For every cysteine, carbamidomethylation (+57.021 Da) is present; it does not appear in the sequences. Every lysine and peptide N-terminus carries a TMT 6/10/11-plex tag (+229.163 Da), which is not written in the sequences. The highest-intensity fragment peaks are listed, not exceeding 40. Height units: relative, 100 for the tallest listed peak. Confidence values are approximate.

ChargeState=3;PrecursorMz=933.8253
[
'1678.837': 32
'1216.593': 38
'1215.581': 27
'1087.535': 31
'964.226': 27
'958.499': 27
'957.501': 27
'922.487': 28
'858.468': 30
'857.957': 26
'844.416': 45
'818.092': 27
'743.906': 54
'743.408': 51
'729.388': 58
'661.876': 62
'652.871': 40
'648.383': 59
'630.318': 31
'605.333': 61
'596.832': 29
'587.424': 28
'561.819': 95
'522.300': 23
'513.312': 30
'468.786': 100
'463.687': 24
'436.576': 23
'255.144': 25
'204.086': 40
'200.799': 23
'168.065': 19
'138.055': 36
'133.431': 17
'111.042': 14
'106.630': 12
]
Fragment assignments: 630.318: y6+, 729.388: y7+ +V, 844.416: y8+ +D, 957.501: y9+ +I, 1215.581: y11+ +EE, 587.424: b1+ +K, 468.786: b4++ +HPD, 561.819: b6++ +AD, 605.333: b7++ +S, 661.876: b8++ +L, 743.408: b9++ +Y, 255.144: y2-NH3+, 652.871: b8-H2O++, 743.906: b9++ 13C, 958.499: y9+ 13C, 1216.593: y11+ 13C
Ranking: {"KHPDADSLYVEEIDVGETAPR": "99%"}
PTMs: only the fixed ones; Molecular formula: C117[13C]8H197N29[15N]2O41; Calculated monoisotopic mass: 2798.4492 Da; Precursor error: +1.7 ppm; Bonds covered: 11 of 20; Protein: tRNA-binding domain-containing protein (AIMP1, A0ABI7ZJ97); Location: 173-193; Observed mass: 2798.454 Da

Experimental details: Sample origin: Felis catus. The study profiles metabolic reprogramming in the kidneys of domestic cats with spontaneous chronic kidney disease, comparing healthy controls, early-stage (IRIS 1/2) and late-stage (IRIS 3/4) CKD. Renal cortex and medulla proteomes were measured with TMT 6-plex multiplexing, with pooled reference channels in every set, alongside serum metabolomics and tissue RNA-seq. The sample: material: kidney cortex. The protease here was trypsin. Acquisition instrument: Orbitrap Fusion Lumos.